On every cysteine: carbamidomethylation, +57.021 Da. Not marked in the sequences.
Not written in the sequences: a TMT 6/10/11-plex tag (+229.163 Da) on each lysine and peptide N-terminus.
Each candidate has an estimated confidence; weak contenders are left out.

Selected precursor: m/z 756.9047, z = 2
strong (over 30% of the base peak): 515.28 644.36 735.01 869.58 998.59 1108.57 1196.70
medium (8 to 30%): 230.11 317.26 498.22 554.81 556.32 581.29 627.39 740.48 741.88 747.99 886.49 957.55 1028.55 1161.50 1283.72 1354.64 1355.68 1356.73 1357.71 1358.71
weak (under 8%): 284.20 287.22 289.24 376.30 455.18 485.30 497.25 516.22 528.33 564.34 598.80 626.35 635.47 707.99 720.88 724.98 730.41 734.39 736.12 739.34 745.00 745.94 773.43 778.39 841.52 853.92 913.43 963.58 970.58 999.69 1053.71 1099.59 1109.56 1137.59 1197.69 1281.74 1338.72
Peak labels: 515.28 y4, 644.36 y5, 773.43 y6, 886.49 y7, 957.55 y8, 1028.55 y9, 1099.59 y10, 1196.70 y11, 598.80 y11++, 317.26 b1, 485.30 b3, 556.32 b4, 627.39 b5, 740.48 b6, 869.58 b7, 998.59 b8, 1281.74 b10, 1338.72 b11, 497.25 y4-H2O, 498.22 y4-NH3, 626.35 y5-H2O, 289.24 a1, 528.33 a4, 841.52 a7, 970.58 a8, 747.99 precursor-H2O++, 516.22 y4 isotope, 999.69 b8 isotope, 1197.69 y11 isotope
Ranking:
1) SPAAAIEEPWGR (99%)
PTMs: only the fixed ones
Error: +0.9 ppm
Matched intensity: 62%
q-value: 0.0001
From protein: Armadillo repeat-containing protein 5 (ARMC5, Q96C12)
Location: 510-521
Species: Homo sapiens
Neutral mass: 1511.795 Da
Order taken from the database: P9-W10

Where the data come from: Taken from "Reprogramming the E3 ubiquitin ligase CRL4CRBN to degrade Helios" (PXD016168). Sample organism: Homo sapiens. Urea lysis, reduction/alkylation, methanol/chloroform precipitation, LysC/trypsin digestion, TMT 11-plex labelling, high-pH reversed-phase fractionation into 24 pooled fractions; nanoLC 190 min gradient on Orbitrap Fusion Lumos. Experimental condition: run type: fraction series; strain: Jurkat; material: cells; health: T-cell acute lymphoblastic leukemia cell line; time: 4 hours; tmt channels: vehicle (DMSO) x3, ALV1 1 µM, ALV2 1 µM; fraction: 11. Enzymatic digestion was performed using trypsin. Recorded with CID fragmentation (instrument: Orbitrap Fusion Lumos). The fragment scans are low resolution (about ±0.5 m/z).